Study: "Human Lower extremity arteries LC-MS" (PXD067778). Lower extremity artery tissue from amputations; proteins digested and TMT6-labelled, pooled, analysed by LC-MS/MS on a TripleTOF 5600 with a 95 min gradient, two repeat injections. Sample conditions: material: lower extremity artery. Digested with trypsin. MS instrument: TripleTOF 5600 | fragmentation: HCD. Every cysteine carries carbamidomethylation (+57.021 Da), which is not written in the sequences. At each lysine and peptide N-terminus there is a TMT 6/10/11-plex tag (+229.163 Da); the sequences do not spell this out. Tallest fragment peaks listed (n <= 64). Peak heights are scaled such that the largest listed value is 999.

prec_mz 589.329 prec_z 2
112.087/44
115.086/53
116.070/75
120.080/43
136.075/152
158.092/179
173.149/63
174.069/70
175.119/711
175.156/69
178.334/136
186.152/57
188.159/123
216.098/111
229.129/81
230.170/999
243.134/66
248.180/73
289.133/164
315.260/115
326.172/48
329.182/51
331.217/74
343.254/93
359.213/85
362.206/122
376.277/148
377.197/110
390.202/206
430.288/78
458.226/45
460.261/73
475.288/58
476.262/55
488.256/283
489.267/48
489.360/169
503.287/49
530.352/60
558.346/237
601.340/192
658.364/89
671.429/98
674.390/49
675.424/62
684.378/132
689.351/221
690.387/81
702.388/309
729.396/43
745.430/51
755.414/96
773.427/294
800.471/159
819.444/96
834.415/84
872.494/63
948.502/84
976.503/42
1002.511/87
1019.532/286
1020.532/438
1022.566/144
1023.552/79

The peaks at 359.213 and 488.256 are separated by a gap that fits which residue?
The gap amounts to 129.043; the matching residue is glutamate (E) at residue mass 129.043.

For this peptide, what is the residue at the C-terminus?
Arginine, symbol R.

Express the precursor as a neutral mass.
The expression (m/z − 1.00728) × 2 evaluates to 1176.643 Da.

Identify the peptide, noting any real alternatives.
EELTAVMR
Certainty: firm, 99%
Alternatives: none

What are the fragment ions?
230.170 = whole tag | 175.119 = y1 | 702.388 = b4 | 773.427 = b5 | 488.256 = b2 | 601.340 = b3 | 158.092 = y1-NH3 | 289.133 = y2-NH3 | 684.378 = b4-H2O | 755.414 = b5-H2O | 819.444 = y7 | 359.213 = b1 | 331.217 = a1 | 460.261 = a2 | 872.494 = b6 | 476.262 = y4 | 745.430 = a5 | 674.390 = a4 | 112.087 = immonium R-NH3
Probably mixed in: ISQLEMAR, charge 2, m/z 588.84; its peaks: 377.197 = y3 | 430.288 = b2 | 558.346 = b3 | 671.429 = b4 | 800.471 = b5 | 834.415 = y7